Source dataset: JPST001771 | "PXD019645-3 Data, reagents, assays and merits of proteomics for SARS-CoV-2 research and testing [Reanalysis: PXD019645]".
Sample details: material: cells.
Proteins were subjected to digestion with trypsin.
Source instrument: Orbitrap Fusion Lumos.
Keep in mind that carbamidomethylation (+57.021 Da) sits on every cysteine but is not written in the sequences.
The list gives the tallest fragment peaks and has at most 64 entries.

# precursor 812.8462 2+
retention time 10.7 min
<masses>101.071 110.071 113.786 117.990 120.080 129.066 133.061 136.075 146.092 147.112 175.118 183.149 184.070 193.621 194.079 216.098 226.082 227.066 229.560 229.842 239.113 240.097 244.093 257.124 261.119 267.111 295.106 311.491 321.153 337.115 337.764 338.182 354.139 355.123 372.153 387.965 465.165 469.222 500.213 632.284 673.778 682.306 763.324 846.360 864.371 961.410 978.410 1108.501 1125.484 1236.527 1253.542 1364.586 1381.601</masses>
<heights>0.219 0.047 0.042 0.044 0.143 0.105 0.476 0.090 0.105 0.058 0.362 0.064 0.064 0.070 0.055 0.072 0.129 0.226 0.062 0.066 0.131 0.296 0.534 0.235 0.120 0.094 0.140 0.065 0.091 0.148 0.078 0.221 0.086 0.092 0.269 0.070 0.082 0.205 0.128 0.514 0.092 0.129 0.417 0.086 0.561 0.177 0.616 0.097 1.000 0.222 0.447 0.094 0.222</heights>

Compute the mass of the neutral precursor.
Using (m/z − 1.00728) × 2, the mass is 1623.678 Da.

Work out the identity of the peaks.
175.118 [y1], 338.182 [y2], 469.222 [y3], 632.284 [y4], 763.324 [y5], 864.371 [y6], 978.410 [y7], 1125.484 [y8], 1253.542 [y9], 1381.601 [y10], 244.093 [b2], 372.153 [b3], 500.213 [b4], 321.153 [y2-NH3], 846.360 [y6-H2O], 1364.586 [y10-NH3], 226.082 [b2-H2O], 227.066 [b2-NH3], 354.139 [b3-H2O], 355.123 [b3-NH3], 216.098 [a2], 257.124 [int(QQ)], 101.071 [imm(Q)], 120.080 [imm(F)], 136.075 [imm(Y)]

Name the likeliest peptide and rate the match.
1. DQQQFNTMYMYR (confident)

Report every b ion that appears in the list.
b2, b3 and b4.

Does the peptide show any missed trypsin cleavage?
No site was missed.

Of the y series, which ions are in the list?
y1, y2, y3, y4, y5, y6, y7, y8, y9 and y10.

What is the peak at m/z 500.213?
What appears at m/z 500.213 is b4, namely the first 4 residues (DQQQ), charge 1+.